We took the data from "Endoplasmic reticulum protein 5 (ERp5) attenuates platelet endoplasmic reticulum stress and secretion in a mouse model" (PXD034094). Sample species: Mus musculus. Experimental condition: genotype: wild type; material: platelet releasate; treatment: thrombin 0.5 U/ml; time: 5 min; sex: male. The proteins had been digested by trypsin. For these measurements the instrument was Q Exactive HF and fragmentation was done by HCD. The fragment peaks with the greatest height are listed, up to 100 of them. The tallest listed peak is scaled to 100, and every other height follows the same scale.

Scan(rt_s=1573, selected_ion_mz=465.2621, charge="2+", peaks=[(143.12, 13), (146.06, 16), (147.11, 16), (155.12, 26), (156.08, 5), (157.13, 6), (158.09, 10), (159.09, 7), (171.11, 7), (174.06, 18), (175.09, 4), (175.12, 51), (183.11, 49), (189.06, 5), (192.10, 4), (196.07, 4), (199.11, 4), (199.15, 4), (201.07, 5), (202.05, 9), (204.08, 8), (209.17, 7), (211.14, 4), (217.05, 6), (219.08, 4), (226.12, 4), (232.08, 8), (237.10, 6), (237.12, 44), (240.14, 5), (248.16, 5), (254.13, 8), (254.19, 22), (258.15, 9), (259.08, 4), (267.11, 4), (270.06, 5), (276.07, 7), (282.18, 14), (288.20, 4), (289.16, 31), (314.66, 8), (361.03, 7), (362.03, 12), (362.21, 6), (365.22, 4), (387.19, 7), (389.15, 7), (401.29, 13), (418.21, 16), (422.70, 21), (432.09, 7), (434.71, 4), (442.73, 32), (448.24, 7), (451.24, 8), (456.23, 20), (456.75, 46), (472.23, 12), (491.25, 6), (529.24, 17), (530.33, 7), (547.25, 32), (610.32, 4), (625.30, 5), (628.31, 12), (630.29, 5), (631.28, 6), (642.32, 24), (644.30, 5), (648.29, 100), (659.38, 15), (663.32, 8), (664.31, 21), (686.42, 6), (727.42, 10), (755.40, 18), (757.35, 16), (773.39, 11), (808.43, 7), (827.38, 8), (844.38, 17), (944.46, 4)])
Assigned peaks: 175.12: y1 +R, 288.20: y2 +L, 401.29: y3 +L, 530.33: y4 +E, 659.38: y5 +E, 529.24: b4, 642.32: b5 +L, 755.40: b6 +L, 158.09: y1-NH3, 254.13: b2-NH3, 625.30: b5-NH3, 456.75: precursor-NH3^2
Best hit: NREELLR (very strong, 98%)
Mods: none; Error: +0.7 ppm; Matched intensity: 20%; Backbone bonds with an ion: 5 of 6; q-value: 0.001; From protein: Band 3 anion transport protein (Slc4a1, P04919); Position in protein: 316-322; Organism: Mus musculus; Order taken from the database: N1-R2